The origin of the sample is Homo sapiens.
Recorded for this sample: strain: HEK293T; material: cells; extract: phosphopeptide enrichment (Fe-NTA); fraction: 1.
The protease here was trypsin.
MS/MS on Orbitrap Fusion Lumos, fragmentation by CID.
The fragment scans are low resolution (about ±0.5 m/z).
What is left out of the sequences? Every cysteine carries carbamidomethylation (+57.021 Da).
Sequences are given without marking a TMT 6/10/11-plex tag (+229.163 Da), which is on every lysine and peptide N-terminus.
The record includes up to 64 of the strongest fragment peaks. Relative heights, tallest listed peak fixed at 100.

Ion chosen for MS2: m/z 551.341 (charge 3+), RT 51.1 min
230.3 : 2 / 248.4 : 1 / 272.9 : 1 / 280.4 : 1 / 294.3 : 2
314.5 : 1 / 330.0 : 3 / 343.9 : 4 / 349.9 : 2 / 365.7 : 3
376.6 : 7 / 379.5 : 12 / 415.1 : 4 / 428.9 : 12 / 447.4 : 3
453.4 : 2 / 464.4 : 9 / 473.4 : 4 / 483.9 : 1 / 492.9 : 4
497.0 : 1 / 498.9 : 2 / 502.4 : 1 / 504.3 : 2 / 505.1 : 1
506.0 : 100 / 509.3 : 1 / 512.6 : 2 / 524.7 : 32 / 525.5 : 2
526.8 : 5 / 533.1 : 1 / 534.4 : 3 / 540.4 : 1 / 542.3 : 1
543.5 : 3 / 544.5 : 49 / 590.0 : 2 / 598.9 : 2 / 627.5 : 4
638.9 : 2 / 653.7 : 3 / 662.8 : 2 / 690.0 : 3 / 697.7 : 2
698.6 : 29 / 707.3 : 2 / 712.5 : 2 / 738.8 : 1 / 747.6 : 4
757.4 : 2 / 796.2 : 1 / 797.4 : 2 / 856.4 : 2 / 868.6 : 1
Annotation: b2++ 343.9; y5-H3PO4++ 349.9; b3++ 379.5; b4++ 428.9; y2+ 447.4; b5++ 464.4; b6-H3PO4++ 506.0; y3+ 544.5; y4-H3PO4+ 627.5; y5-H3PO4+ 698.6
Leading candidate: KVAVAT[Phospho]PAK (99%)
Molecular formula: C64[13C]12H134N14[15N]3O20P; Theoretical neutral mass: 1651.0042 Da; Matched intensity: 64%; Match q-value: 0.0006; Protein's organism: Homo sapiens; Neutral mass: 1651.001 Da